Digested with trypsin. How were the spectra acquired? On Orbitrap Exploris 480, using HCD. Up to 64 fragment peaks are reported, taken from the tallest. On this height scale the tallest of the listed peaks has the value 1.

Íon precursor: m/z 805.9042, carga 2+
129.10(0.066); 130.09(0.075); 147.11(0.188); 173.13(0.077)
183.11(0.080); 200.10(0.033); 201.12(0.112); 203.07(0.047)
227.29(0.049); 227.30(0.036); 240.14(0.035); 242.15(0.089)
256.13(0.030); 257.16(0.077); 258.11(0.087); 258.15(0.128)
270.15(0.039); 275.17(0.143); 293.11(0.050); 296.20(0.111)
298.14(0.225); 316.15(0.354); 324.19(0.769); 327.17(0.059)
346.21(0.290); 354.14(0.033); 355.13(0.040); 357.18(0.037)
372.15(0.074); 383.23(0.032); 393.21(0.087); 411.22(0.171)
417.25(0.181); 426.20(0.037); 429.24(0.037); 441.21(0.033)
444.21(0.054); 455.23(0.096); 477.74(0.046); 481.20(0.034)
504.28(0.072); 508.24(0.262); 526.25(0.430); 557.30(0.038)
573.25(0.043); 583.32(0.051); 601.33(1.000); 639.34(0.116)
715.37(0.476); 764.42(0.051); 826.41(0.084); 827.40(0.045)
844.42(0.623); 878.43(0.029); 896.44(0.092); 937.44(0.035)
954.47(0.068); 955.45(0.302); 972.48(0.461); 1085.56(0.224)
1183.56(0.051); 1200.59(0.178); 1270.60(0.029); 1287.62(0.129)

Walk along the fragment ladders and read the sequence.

Given a precursor m/z of 805.9042 and a charge of 2+, the neutral mass equals 1609.794 Da.

y series, reading in from the C-terminus, initial value water plus a proton (19.018):
y1 147.11: +128.09 = K
y2 275.17: +128.06 = Q
y3 346.21: +71.04 = A
y4 417.25: +71.04 = A
y5 504.28: +87.03 = S
y6 601.33: +97.05 = P
y7 715.37: +114.04 = N
y8 844.42: +129.05 = E
y9 972.48: +128.06 = Q
y10 1085.56: +113.08 = L/I
y11 1200.59: +115.03 = D
y12 1287.62: +87.03 = S
Between the last y ion and the whole peptide (MH+): 323.18 = an open gap

b series read N-terminus first; origin at a proton (1.007):
b ion 324.19: +323.18 = an open gap
b ion 411.22: +87.03 = S
b ion 526.25: +115.03 = D
b ion 639.34: +113.09 = L/I
b ion 896.44: +257.10 = possibly A + W, or E + Q

That gives <gap 323.18>SDLQENPSAAQK; these steps do not settle the rest. Read L as L or I.

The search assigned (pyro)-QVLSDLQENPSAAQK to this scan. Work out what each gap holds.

(pyro)-QVL weighs 323.185, for the gap of 323.18.
Calculated mass 1609.795 Da; observed 1609.794 Da.

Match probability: 0.99
Matched peaks:
y1-H2O 129.10
y1-NH3 130.09
y1 147.11
LS-CO internal 173.13
a2 183.11
AQ internal 200.10
LS internal 201.12
SD internal 203.07
LQ internal 242.15
PSA internal 256.13
y2-H2O 257.16
QE internal 258.11
y2-NH3 258.15
y2 275.17
a3 296.20
LSD-H2O internal 298.14
LSD internal 316.15
b3 324.19
PSAA internal 327.17
y3 346.21
QEN-H2O internal 354.14
DLQ internal 357.18
QEN internal 372.15
a4 383.23
b4-H2O 393.21
b4 411.22
y4 417.25
LSDL internal 429.24
SDLQ internal 444.21
PSAAQ internal 455.23
y9-H2O++ 477.74
y5 504.28
b5-H2O 508.24
b5 526.25
y6-H2O 583.32
y6 601.33
b6 639.34
y7 715.37
y8-H2O 826.41
y8-NH3 827.40
y8 844.42
b8-H2O 878.43
b8 896.44
y9-H2O 954.47
y9-NH3 955.45
y9 972.48
y10 1085.56
y11-NH3 1183.56
y11 1200.59
y12-NH3 1270.60
y12 1287.62